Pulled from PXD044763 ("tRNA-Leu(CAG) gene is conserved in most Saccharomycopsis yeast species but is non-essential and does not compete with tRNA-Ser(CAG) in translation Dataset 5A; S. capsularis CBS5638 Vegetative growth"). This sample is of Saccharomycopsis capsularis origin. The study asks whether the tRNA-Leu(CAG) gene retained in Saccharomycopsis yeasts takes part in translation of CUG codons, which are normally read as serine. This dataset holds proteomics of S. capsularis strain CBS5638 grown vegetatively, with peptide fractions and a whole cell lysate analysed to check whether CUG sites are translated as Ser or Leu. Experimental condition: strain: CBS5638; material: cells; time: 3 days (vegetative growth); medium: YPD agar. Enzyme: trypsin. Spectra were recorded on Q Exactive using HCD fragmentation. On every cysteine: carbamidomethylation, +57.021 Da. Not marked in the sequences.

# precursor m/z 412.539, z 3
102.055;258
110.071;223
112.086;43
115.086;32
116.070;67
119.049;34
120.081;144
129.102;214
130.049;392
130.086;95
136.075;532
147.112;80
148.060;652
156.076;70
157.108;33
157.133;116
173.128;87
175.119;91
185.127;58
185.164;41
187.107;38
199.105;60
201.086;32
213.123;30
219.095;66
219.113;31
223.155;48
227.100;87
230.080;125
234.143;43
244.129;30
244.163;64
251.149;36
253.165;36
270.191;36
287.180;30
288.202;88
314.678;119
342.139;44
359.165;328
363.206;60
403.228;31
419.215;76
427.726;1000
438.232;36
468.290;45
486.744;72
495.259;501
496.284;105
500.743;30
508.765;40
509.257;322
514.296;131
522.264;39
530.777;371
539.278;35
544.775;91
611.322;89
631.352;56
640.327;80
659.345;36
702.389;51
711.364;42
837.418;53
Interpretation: RSDLRPEYAE
Probability correct: 0.99
PTMs: none; Formula: C52H82N16O19; Calculated monoisotopic mass: 1234.5942 Da; Bonds covered: 6 of 9; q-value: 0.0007; Protein match: H(+)-transporting V0 sector ATPase subunit E (DASC09_040180, A0AAV5QPA5); Residues: 63-72; Measured neutral mass: 1234.595 Da
Annotated peaks: {"immonium E": 102.055, "immonium R-NH3": 112.086, "y1-H2O": 130.049, "immonium Y": 136.075, "y1": 148.060, "internal-PE-CO": 199.105, "y2-H2O": 201.086, "y2": 219.095, "internal-PE": 227.100, "internal-LR": 270.191, "b5++": 314.678, "b3-NH3": 342.139, "b3": 359.165, "b6++": 363.206, "b7-NH3++": 419.215, "b7++": 427.726, "internal-LRPE": 496.284, "b8-NH3++": 500.743, "b8++": 509.257, "b9++": 544.775, "b5-NH3": 611.322, "b7-NH3": 837.418}